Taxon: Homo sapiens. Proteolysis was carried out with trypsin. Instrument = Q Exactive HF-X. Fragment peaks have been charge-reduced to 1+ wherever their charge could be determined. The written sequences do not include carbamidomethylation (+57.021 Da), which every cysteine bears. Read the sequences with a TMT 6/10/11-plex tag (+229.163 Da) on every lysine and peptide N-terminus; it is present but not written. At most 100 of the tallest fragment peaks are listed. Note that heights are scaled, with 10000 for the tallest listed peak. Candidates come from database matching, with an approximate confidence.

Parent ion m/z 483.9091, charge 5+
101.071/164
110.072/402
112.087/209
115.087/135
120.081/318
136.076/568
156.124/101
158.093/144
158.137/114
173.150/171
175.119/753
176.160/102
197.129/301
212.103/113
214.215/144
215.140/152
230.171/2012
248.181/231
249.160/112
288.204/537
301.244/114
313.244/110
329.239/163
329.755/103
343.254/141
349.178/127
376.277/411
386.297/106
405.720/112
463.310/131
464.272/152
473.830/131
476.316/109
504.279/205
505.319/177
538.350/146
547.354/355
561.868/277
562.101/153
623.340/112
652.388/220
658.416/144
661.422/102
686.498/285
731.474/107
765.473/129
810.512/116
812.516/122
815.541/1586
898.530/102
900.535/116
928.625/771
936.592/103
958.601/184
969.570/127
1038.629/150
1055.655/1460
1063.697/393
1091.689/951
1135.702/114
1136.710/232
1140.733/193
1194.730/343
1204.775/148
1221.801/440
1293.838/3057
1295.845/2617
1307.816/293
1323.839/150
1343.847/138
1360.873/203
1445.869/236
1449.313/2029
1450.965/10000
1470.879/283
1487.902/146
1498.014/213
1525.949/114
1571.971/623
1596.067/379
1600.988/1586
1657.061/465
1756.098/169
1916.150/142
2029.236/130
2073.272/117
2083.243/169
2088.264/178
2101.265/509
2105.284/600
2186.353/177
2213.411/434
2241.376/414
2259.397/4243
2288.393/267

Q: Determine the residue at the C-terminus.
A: Arginine, i.e. R.

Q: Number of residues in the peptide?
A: 14 residues long.

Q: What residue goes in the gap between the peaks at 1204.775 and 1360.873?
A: Observed 156.098, residue mass 156.101, matched to arginine (R).

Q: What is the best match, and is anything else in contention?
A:
* LKDLYIRPNIAQKR 99%

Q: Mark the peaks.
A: 101.071 = immonium Q, 112.087 = immonium R-NH3, 136.076 = immonium Y, 158.093 = y1-NH3, 175.119 = y1, 230.171 = whole tag, 343.254 = b1, 731.474 = y4, 815.541 = b3, 928.625 = b4, 958.601 = y6, 1038.629 = y7-NH3, 1055.655 = y7, 1063.697 = a5, 1091.689 = b5, 1194.730 = y8-NH3, 1204.775 = b6, 1307.816 = y9-NH3, 1343.847 = b7-NH3, 1360.873 = b7, 1470.879 = y10-NH3, 1487.902 = y10, 1571.971 = b9, 1600.988 = y11, 1756.098 = b11, 2073.272 = y13

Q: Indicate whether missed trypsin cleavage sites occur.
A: Missed cleavages: 2; C-terminal to K2 and K13.

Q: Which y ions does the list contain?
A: y1, y4, y6, y7, y10, y11 and y13.

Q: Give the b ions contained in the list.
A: b1, b3, b4, b5, b6, b7, b9 and b11.